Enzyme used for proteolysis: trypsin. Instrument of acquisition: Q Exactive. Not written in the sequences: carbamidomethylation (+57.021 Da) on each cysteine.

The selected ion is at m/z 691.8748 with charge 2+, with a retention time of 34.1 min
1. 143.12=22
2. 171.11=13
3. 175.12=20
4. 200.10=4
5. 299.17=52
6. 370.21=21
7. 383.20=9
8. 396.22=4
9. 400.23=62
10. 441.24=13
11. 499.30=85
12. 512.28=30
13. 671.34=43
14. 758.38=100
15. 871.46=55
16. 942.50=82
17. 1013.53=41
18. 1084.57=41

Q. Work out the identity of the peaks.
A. y1 +R = 175.12, y3 +PQ = 400.23, y4 +V = 499.30, y6 +GD = 671.34, y7 +S = 758.38, y8 +I = 871.46, y9 +A = 942.50, y10 +A = 1013.53, y11 +A = 1084.57, b2 +GI = 171.11, b3 +Q = 299.17, b4 +A = 370.21, b5 +A = 441.24, b6 +A = 512.28, y3-NH3 = 383.20, a2 = 143.12, internal-QA = 200.10

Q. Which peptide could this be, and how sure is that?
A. GIQAAAISGDVPQR - 99%

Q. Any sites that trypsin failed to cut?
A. It has none.

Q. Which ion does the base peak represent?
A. The ion y7 gives the peak at m/z 758.38; it corresponds to the last 7 residues (SGDVPQR), charge 1+.

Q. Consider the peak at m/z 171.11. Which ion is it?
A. m/z 171.11 is identified as b2, representing the first 2 residues (GI), charge 1+.

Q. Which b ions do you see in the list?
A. b2, b3, b4, b5 and b6.